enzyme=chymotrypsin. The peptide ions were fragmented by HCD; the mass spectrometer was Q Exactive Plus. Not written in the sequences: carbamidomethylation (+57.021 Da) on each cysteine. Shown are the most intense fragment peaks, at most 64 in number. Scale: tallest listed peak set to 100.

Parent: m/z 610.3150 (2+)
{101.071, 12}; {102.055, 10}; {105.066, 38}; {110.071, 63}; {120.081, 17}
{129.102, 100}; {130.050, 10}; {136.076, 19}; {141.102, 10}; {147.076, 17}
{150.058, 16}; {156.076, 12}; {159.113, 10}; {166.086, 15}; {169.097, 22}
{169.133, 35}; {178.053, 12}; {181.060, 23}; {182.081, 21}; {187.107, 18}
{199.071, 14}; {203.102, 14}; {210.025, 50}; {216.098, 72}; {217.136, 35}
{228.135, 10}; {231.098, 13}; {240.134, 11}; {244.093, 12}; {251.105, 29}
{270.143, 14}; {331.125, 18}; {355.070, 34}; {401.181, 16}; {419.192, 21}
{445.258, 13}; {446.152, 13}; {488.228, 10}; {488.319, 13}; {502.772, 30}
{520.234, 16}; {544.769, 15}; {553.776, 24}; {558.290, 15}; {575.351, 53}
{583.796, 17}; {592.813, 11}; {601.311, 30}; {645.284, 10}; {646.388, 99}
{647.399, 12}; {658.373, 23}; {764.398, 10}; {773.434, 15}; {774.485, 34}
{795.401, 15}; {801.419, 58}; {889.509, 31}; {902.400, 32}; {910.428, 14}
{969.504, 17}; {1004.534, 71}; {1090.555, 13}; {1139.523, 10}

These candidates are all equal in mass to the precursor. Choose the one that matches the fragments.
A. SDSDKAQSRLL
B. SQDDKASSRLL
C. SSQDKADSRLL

B.

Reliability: 0.99
Ion assignments: 101.071 -> imm Q; 199.071 -> b2-NH3; 216.098 -> b2; 331.125 -> b3; 445.258 -> y8 2+; 446.152 -> b4; 488.228 -> b9 2+; 488.319 -> y4; 502.772 -> y9 2+; 544.769 -> b10 2+; 558.290 -> y10-NH3 2+; 575.351 -> y5; 601.311 -> precursor-H2O 2+; 645.284 -> b6; 646.388 -> y6; 774.485 -> y7; 889.509 -> y8; 1004.534 -> y9